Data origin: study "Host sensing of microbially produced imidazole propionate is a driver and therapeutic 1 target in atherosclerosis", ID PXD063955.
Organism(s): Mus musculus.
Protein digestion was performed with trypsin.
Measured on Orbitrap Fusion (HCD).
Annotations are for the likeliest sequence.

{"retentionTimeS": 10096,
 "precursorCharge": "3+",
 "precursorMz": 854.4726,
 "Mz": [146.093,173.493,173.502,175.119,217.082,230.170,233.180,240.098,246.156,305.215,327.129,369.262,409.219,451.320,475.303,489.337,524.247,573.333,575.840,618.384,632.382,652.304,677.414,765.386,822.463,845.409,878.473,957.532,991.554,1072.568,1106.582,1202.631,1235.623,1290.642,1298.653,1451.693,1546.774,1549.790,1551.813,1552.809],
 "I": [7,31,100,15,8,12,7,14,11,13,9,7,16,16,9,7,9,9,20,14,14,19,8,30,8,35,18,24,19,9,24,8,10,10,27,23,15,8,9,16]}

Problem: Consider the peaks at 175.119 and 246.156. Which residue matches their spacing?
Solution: Gap of 71.037 observed, consistent with residue mass 71.037 for alanine (A).

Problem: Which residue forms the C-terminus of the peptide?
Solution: R, arginine.

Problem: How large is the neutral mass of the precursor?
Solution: Neutral mass: 2560.396 Da; formula: (m/z − 1.00728) × 3.

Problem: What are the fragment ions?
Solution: 175.119 y1; 246.156 y2; 573.333 y5; 957.532 y9; 1072.568 y10; 1298.653 y12; 369.262 b1 2+; 475.303 b3 2+; 575.840 b5 2+; 632.382 b6 2+; 305.215 whole tag

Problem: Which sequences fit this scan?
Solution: [TMTpro]-K[TMTpro]PDSNLPEDGLVDVVEAR (firm, 99%)

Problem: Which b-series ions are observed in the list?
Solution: b1, b3, b5 and b6.

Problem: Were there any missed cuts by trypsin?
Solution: None present.